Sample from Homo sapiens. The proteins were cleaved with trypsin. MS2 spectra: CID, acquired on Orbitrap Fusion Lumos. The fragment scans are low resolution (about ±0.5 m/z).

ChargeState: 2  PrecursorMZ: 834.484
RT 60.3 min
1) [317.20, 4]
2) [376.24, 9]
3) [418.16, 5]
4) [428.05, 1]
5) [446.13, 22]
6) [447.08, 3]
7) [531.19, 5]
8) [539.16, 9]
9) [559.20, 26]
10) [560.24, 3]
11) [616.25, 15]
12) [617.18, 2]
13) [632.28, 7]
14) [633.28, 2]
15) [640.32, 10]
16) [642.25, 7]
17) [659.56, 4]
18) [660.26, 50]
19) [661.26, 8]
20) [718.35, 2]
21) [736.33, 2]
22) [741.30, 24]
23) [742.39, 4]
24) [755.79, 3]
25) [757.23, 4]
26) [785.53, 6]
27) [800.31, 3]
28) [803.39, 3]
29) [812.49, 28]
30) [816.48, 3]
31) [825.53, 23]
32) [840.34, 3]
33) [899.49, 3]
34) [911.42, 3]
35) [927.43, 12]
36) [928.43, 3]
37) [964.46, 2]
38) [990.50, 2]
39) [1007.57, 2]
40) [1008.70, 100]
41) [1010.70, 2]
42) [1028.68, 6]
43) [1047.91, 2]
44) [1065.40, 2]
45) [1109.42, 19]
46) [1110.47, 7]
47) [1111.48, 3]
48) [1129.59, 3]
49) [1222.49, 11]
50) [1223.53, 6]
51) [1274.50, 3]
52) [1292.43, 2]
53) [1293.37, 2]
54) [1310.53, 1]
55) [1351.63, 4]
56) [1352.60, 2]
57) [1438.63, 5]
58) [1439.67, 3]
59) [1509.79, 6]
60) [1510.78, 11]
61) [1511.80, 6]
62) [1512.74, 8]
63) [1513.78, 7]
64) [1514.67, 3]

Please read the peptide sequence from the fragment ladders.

The precursor ion (m/z 834.484, charge 2+) has a neutral mass of 1666.953 Da.

The y-ion series, read from the C-terminus, with a start of 19.018 (water plus a proton):
y1 376.24: +357.22 = K(+229.16)
y2 539.16: +162.92 = Y
y3 640.32: +101.16 = T
y4 741.30: +100.98 = T
y5 840.34: +99.04 = V
y6 911.42: +71.08 = A
y7 1008.70: +97.28 = P
y8 1109.42: +100.72 = T
y9 1222.49: +113.07 = L/I
y10 1351.63: +129.14 = E
The last y ion falls 316.33 short of MH+, which corresponds to S with the terminal +229.16

b ions in order from the N-terminus, measured from a proton (1.007):
b1 317.20: +316.19 = S with the terminal +229.16
b2 446.13: +128.93 = E
b3 559.20: +113.07 = L/I
b4 660.26: +101.06 = T
b5 757.23: +96.97 = P
b7 927.43: +170.20 = a gap, perhaps A + V, or G + L/I
b9 1129.59: +202.16 = a gap, perhaps A + M, or C + V, or D + S, or T + T
b10 1292.43: +162.84 = Y
Going from the last b ion to the whole peptide (MH+ minus water): 357.52 = K(+229.16)

Match: (+229.16)-SELTPAVTTYK(+229.16), calculated mass 1666.955 Da. The masses do not tell L from I, so that choice is not read from the ladders.

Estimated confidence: 99%
Peak annotations:
* 317.20 = b1
* 376.24 = y1
* 418.16 = a2
* 446.13 = b2
* 447.08 = b2 13C
* 531.19 = a3
* 539.16 = y2
* 559.20 = b3
* 560.24 = b3 13C
* 632.28 = a4
* 640.32 = y3
* 642.25 = b4-18
* 660.26 = b4
* 661.26 = b4 13C
* 741.30 = y4
* 742.39 = y4 13C
* 757.23 = b5
* 800.31 = a6
* 825.53 = p-18^2
* 840.34 = y5
* 899.49 = a7
* 911.42 = y6
* 927.43 = b7
* 928.43 = b7 13C
* 990.50 = y7-18
* 1008.70 = y7
* 1109.42 = y8
* 1110.47 = y8 13C
* 1129.59 = b9
* 1222.49 = y9
* 1223.53 = y9 13C
* 1274.50 = b10-18
* 1292.43 = b10
* 1293.37 = b10 13C
* 1351.63 = y10
* 1352.60 = y10 13C